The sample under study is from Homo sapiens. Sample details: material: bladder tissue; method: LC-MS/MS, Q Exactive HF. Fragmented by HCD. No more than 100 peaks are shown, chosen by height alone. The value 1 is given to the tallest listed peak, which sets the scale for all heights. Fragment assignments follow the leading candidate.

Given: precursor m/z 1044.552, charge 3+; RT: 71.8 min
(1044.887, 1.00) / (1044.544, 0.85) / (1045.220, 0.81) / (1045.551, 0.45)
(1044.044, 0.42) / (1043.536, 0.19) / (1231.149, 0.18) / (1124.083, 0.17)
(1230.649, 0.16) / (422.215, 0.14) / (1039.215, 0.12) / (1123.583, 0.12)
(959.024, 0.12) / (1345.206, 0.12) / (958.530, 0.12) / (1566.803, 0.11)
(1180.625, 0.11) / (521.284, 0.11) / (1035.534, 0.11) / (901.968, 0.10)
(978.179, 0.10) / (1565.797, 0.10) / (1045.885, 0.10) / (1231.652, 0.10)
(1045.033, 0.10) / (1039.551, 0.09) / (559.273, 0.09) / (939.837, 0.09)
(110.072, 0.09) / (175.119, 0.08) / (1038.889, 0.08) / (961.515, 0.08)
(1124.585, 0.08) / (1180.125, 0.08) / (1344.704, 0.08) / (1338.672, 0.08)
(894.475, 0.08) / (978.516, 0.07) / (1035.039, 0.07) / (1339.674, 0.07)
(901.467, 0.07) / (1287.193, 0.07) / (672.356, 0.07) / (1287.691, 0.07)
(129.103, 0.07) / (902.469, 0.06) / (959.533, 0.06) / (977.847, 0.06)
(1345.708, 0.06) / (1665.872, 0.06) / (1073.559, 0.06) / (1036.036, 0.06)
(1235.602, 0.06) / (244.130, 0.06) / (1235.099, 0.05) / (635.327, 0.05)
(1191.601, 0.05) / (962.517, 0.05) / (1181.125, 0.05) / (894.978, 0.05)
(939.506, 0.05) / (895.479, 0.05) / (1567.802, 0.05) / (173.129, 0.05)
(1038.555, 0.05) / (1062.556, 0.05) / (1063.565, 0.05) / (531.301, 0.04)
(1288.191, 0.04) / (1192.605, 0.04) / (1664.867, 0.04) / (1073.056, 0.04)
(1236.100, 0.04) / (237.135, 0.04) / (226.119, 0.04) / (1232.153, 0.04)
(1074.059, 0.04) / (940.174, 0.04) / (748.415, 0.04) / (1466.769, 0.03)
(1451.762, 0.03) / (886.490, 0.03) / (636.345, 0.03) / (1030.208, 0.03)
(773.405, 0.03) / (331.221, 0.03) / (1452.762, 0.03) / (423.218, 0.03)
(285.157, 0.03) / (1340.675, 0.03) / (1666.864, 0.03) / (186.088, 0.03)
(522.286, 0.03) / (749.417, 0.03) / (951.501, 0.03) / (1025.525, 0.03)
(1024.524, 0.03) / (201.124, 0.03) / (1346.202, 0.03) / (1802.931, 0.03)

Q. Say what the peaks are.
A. 175.119 [y1], 331.221 [y2], 531.301 [y4], 894.475 [y17++], 958.530 [y18++], 1073.056 [y20++], 1123.583 [y21++], 1180.125 [y22++], 1230.649 [y23++], 1287.193 [y24++], 939.506 [y26+++], 977.847 [y27+++], 201.124 [b2], 559.273 [b5], 672.356 [b6], 773.405 [b7], 886.490 [b8], 1344.704 [b12], 173.129 [a2], 1038.555 [precursor-H2O+++], 226.119 [int(ATA-H2O)], 244.130 [int(ATA)], 285.157 [int(IGN)], 894.978 [y17++ iso1], 895.479 [y17++ iso2], 939.837 [y26+++ iso1], 940.174 [y26+++ iso2], 959.024 [y18++ iso1], 959.533 [y18++ iso2], 978.179 [y27+++ iso1], 978.516 [y27+++ iso2], 1038.889 [precursor-H2O+++ iso1], 1039.215 [precursor-H2O+++ iso2], 1039.551 [precursor-H2O+++ iso3], 1073.559 [y20++ iso1], 1074.059 [y20++ iso2], 1124.083 [y21++ iso1], 1124.585 [y21++ iso2], 1180.625 [y22++ iso1], 1181.125 [y22++ iso2], 1231.149 [y23++ iso1], 1231.652 [y23++ iso2], 1232.153 [y23++ iso3], 1287.691 [y24++ iso1], 1288.191 [y24++ iso2], 1345.708 [b12 iso1]

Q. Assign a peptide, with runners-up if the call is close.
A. TVDKDITLTNDKPATAIGVIGNFTDAERR
Probability: 0.99
Alternatives: nothing close